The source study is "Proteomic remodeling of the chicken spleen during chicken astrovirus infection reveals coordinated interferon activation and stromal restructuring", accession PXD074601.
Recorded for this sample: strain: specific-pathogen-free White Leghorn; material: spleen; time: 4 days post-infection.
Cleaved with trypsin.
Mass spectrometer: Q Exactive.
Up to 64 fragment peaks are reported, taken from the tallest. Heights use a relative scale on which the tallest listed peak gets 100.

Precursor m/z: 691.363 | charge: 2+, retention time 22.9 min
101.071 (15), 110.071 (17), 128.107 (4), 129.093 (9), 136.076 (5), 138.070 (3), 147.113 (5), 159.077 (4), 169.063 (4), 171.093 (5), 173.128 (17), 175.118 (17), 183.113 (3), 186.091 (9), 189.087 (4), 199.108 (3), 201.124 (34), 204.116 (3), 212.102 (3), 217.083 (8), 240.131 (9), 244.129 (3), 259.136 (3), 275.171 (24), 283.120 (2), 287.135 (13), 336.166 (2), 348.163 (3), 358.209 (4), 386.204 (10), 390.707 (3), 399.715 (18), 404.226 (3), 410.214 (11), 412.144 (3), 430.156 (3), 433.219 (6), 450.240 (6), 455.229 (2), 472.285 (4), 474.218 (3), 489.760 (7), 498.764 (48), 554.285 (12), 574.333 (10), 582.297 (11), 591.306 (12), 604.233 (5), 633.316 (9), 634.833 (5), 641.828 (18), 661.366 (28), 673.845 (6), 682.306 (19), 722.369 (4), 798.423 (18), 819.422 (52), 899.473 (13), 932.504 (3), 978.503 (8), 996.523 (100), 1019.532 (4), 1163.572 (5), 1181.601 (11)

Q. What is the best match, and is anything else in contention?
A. VTGQPTHSGLQTR
Chance of being right: 99%
Also possible: n/a

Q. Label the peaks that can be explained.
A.
- 101.071: Q immonium
- 110.071: H immonium
- 159.077: int(TG)
- 173.128: a2
- 175.118: y1
- 183.113: b2-H2O
- 199.108: int(PT)
- 201.124: b2
- 240.131: b3-H2O
- 259.136: y2-NH3
- 287.135: int(TGQ)
- 336.166: int(PTH)
- 358.209: a4
- 386.204: b4
- 390.707: y7-H2O(2+)
- 399.715: y7(2+)
- 404.226: y3
- 433.219: b9(2+)
- 450.240: y8(2+)
- 489.760: b10(2+)
- 498.764: y9(2+)
- 554.285: y10-NH3(2+)
- 574.333: y5
- 582.297: y11-H2O(2+)
- 591.306: y11(2+)
- 633.316: y12-NH3(2+)
- 641.828: y12(2+)
- 661.366: y6
- 798.423: y7
- 899.473: y8
- 978.503: b10
- 996.523: y9
- 1181.601: y11